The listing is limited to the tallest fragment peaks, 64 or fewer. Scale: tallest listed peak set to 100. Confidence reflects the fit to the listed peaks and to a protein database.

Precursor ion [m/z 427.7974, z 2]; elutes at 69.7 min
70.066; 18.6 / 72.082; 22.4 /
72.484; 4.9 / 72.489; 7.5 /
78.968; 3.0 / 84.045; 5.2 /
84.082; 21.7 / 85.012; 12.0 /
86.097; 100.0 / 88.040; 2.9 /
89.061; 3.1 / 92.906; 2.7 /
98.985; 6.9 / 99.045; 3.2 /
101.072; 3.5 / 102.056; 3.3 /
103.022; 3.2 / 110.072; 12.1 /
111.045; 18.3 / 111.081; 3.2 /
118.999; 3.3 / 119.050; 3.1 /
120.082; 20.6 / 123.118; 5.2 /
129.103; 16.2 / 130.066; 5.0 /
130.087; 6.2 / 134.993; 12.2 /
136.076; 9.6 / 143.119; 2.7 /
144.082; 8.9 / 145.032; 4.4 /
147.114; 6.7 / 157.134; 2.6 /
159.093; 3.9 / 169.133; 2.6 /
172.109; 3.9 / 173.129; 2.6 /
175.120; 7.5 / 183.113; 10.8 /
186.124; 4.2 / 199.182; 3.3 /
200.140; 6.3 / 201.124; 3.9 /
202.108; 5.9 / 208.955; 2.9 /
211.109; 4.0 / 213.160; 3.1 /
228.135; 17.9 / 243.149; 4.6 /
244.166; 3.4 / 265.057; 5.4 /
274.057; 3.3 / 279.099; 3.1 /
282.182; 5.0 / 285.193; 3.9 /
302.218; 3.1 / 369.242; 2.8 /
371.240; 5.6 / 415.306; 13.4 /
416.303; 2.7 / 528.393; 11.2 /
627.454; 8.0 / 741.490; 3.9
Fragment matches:
302.22	y2+
415.31	y3+
528.39	y4+
627.45	y5+
741.49	y6+
228.14	b2+
172.11	y1-NH3+
285.19	y2-NH3+
211.11	b2-NH3+
200.14	a2+
72.08	immonium V
86.10	immonium L/I
What it could be:
  LNVLLLR(me) | 0.85
Formula: C40H75N11O9
Monoisotopic mass: 853.5749 Da
Precursor error: +6.2 ppm
Source protein: Flavin-dependent thymidylate synthase (thyX, Q1PYK6)
Protein positions: 12-18
Protein's organism: Kuenenia stuttgartiensis
Observed mass: 853.580 Da
Order taken from the database: L6-R7

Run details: Species listed for the study: Candidatus Kuenenia stuttgartensis and Candidatus Brocadia sapporoensis. Sample details: material: enrichment culture biomass. Proteolytic enzyme: trypsin. Setup: Q Exactive, HCD.